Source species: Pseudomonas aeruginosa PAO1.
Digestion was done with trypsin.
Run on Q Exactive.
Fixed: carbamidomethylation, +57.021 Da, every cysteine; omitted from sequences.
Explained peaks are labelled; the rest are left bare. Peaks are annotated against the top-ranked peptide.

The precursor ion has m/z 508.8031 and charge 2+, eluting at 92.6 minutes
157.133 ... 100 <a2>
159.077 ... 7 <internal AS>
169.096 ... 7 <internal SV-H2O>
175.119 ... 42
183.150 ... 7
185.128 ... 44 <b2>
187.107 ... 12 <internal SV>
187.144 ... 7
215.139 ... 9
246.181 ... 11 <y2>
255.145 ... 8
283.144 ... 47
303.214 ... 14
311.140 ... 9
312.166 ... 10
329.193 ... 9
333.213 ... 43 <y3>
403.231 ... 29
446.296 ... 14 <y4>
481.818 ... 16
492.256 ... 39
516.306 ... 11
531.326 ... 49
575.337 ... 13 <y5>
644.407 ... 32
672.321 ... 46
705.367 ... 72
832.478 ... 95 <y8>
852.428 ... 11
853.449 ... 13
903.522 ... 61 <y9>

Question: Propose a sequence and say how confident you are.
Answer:
1. IASGLELSVK (prob. 99%)

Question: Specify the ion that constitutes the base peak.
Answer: The peak at m/z 157.133 is the ion a2, which here means the first 2 residues (IA), charge 1+, minus CO.

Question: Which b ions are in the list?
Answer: b2.

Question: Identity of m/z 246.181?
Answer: m/z 246.181 is labelled y2, which refers to the last 2 residues (VK), charge 1+.

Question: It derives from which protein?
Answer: Biotin carboxylase (PA5436, Q9HTD0), residues 313 to 322.